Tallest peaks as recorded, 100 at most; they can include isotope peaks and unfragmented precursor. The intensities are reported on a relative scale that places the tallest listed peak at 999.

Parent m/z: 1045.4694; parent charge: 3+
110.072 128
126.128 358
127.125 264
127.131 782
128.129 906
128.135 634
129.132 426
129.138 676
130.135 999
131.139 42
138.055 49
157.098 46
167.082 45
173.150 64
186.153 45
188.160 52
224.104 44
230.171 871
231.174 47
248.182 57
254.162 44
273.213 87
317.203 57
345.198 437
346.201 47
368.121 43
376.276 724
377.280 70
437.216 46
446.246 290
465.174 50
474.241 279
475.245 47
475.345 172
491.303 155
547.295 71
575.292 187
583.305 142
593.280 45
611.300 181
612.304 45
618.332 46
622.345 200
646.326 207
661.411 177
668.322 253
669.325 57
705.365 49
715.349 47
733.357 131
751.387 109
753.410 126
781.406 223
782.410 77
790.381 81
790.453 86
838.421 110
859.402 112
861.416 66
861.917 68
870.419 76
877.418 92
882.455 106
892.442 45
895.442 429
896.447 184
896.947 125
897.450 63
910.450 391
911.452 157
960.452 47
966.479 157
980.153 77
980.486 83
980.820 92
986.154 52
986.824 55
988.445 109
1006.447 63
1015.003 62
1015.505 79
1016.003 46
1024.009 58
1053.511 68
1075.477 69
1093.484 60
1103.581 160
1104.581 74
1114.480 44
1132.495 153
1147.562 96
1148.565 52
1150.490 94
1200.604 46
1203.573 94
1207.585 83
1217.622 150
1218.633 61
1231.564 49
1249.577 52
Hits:
- (+229.16)-DEHGLEPAS(+79.97)PRHS(+79.97)DNPSEEGEVK(+229.16) (prob. 0.80)
- (+229.16)-DEHGLEPAS(+79.97)PRHSDNPS(+79.97)EEGEVK(+229.16) (prob. 0.15)
The doubt is over which residue is modified.
Protein match: Chromodomain-helicase-DNA-binding protein 2 (Chd2, E9PZM4); Location: 1357-1379; Precursor neutral mass: 3133.386 Da
Labelled peaks, taking the likeliest candidate: 130.14 [reporter]; 128.13 [reporter]; 230.17 [intact tag]; 127.13 [reporter]; 376.28 [y1+]; 129.14 [reporter]; 128.14 [reporter]; 345.20 [b1+]; 129.13 [reporter]; 910.45 [b6+]; 126.13 [reporter]; 446.25 [a2+]; 474.24 [b2+]; 127.13 [reporter]; 668.32 [b4+]; 781.41 [b5+]; 611.30 [b3+]; 661.41 [y4+]; 475.35 [y2+]; 1103.58 [y8+]; 911.45 [b6+ M+1]; 1217.62 [y9+]; 583.31 [a3+]; 110.07 [imm. H]; 753.41 [a5+]; 882.46 [a6+]; 1147.56 [b9-H3PO4+]; 790.45 [y5+]; 782.41 [b5+ M+1]; 1104.58 [y8+ M+1]; 377.28 [y1+ M+1]; 1218.63 [y9+ M+1]; 669.33 [b4+ M+1]; 317.20 [a1+]; 1148.57 [b9-H3PO4+ M+1]; 346.20 [b1+ M+1]; 231.17 [intact tag M+1]; 475.25 [b2+ M+1]; 1200.60 [y9-NH3+]; 437.22 [internal-EHGL]; 892.44 [b6-H2O+]; 612.30 [b3+ M+1]; 254.16 [internal-PR]; 131.14 [reporter]

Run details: Source species: Mus musculus. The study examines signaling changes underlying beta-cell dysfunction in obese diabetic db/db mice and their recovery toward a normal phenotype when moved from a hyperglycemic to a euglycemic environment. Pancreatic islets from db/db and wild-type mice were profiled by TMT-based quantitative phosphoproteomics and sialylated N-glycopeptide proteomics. Sample details: strain: C57BL/6J; material: pancreatic islets.